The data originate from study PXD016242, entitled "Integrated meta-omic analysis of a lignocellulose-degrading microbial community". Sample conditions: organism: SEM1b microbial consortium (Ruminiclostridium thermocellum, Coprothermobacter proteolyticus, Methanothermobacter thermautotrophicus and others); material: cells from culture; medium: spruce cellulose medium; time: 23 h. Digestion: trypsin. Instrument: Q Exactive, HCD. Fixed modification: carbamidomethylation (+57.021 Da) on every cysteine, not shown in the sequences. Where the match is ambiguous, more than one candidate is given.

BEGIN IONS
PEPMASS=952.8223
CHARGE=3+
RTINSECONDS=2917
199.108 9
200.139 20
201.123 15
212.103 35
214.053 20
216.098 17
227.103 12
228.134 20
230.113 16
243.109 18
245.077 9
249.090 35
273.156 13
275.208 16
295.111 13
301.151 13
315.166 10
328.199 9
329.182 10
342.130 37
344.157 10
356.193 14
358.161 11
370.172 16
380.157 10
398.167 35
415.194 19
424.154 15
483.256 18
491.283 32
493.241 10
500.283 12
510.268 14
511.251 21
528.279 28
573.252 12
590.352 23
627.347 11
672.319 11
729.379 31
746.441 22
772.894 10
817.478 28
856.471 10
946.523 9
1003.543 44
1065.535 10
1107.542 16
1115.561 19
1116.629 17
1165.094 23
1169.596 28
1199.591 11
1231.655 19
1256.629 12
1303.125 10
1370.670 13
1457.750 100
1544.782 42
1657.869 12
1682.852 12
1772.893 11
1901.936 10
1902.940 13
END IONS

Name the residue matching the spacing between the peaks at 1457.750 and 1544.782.
That is a gap of 87.032, so it matches serine (S) (residue mass 87.032).

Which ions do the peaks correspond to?
* 275.208 = y_2
* 491.283 = y_4
* 590.352 = y_5
* 746.441 = y_7
* 817.478 = y_8
* 946.523 = y_9
* 1003.543 = y_10
* 1116.629 = y_11
* 1231.655 = y_12
* 1457.750 = y_14
* 729.379 = y_14 2+
* 1544.782 = y_15
* 772.894 = y_15 2+
* 1657.869 = y_16
* 1772.893 = y_17
* 1901.936 = y_18
* 1115.561 = y_21 2+
* 1165.094 = y_22 2+
* 230.113 = b_3
* 301.151 = b_4
* 415.194 = b_5
* 528.279 = b_6
* 627.347 = b_7
* 1199.591 = b_12
* 212.103 = b_3-H2O
* 398.167 = b_5-NH3
* 510.268 = b_6-H2O
* 511.251 = b_6-NH3
* 273.156 = a_4
* 500.283 = a_6
* 199.108 = internal PE-CO
* 200.139 = internal NI-CO
* 201.123 = internal VT
* 216.098 = internal TN
* 227.103 = internal PE
* 228.134 = internal NI
* 243.109 = internal GAN
* 245.077 = internal ED
* 315.166 = internal VTN
* 329.182 = internal TNI
* 342.130 = internal PED
* 344.157 = internal TGAN
* 356.193 = internal GANI
* 358.161 = internal IED
* 1902.940 = y_18 isotope

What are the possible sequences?
1) ATGANIVTNIEDLSPEDLGEAGVVSEKK - almost certain

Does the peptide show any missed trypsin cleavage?
No cut occurred after K27, so the count is 1.

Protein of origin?
Thermosome subunit beta (thsB, O26885, Methanothermobacter thermautotrophicus), residues 320 to 347.

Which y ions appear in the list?
y2, y4, y5, y7, y8, y9, y10, y11, y12, y14, y15, y16, y17, y18, y21 and y22.

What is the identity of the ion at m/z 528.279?
The ion observed at m/z 528.279 is b_6. It represents the first 6 residues (ATGANI), charge 1+.